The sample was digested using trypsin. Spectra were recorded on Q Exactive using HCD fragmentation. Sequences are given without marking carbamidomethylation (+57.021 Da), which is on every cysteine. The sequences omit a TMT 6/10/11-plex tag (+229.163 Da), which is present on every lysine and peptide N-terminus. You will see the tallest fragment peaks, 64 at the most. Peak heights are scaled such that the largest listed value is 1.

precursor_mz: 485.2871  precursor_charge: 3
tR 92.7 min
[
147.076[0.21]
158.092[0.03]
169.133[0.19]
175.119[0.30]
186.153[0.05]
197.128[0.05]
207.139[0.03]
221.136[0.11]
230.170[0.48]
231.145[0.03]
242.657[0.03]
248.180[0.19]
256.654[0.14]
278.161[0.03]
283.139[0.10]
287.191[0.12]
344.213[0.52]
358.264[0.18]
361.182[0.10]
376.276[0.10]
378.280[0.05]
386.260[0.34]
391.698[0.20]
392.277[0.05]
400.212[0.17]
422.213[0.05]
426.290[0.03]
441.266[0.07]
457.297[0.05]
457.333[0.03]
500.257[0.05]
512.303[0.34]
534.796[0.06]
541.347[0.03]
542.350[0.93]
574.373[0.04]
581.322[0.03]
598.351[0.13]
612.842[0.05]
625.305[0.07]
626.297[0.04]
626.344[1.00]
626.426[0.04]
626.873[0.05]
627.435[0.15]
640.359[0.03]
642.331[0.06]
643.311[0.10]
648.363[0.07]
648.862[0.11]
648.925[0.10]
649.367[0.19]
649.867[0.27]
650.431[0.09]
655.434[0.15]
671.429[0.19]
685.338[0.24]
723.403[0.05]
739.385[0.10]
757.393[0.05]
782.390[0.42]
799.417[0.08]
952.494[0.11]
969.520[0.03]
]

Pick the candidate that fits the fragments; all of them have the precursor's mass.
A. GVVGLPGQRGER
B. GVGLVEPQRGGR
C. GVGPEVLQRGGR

Answer: A, GVVGLPGQRGER. Matched b and y ions: 10 for A, 8 for B and 5 for C.

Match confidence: 99%
Matched peaks: 158.092 (y1-NH3), 175.119 (y1), 230.170 (tag ion), 283.139 (internal PGQ), 287.191 (b1), 358.264 (a2), 361.182 (y3), 386.260 (b2), 391.698 (y7-NH3++), 400.212 (y7++), 457.333 (a3), 500.257 (y4-NH3), 534.796 (y10++), 542.350 (b4), 625.305 (internal PGQRGE), 627.435 (a5), 655.434 (b5), 685.338 (y6-NH3), 782.390 (y7-NH3), 799.417 (y7), 952.494 (y9-NH3), 969.520 (y9)